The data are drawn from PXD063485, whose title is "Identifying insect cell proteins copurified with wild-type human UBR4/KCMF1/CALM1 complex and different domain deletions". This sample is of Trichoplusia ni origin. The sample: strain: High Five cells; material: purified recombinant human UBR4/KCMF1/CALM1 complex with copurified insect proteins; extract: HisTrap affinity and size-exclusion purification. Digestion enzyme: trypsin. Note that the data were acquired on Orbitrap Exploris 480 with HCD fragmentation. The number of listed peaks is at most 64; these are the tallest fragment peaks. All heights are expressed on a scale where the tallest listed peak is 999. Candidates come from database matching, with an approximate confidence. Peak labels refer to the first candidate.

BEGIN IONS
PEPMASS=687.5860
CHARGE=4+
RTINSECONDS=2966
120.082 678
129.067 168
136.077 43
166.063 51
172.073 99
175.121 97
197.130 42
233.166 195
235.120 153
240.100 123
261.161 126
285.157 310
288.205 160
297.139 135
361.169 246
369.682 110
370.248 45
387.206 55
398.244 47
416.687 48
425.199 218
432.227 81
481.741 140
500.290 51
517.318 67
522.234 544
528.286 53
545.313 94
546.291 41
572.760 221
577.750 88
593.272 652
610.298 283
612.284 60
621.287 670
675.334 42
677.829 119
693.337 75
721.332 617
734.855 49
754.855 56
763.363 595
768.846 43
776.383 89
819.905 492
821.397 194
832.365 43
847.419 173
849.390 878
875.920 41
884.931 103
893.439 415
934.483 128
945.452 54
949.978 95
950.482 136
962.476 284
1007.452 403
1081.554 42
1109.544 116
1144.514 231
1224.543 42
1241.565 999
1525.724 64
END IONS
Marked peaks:
y(10)	1241.565
b(7)	849.390
immonium F	120.082
y(10)^2	621.287
b(5)	593.272
b(6)	721.332
y(13)^2	763.363
b(4)	522.234
y(14)^2	819.905
y(15)^2	893.439
y(8)	1007.452
int LGN	285.157
b(8)	962.476
b(6)^2	361.169
y(9)	1144.514
y(9)^2	572.760
b(7)^2	425.199
int LF-CO	233.166
a(7)	821.397
y(7)	847.419
y(2)	288.205
int PH	235.120
b(8)^2	481.741
y(16)^2 iso1	950.482
b(5)^2	297.139
a(8)	934.483
int LF	261.161
y(11)^2	677.829
b(9)	1109.544
y(15)-NH3^2	884.931
int GN	172.073
y(1)	175.121
y(16)^2	949.978
y(6)	776.383
int FLGN	432.227
a(6)	693.337
y(13)	1525.724
y(10)-H2O^2	612.284
y(13)-NH3^2	754.855
b(8)-NH3	945.452
y(4)-H2O	528.286
y(12)^2	734.855
b(7)-NH3^2	416.687
int LGNL	398.244
immonium Y	136.077
b(7)-NH3	832.365
a(9)	1081.554
y(5)	675.334
y(10)-NH3	1224.543
y(4)	546.291
Assignment: RYSDAQQLFLGNLPHC(cam)ATEEELR (99%)
Calculated mass: 2746.3133 Da | Intensity explained: 90% | Cleavages seen: 18 of 22 | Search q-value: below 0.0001 | Source protein: Ras GTPase-activating protein-binding protein 2 (LOC113493164, A0A7E5VES6) | Measured neutral mass: 2746.315 Da | Residues whose order the peaks leave open: R1-D4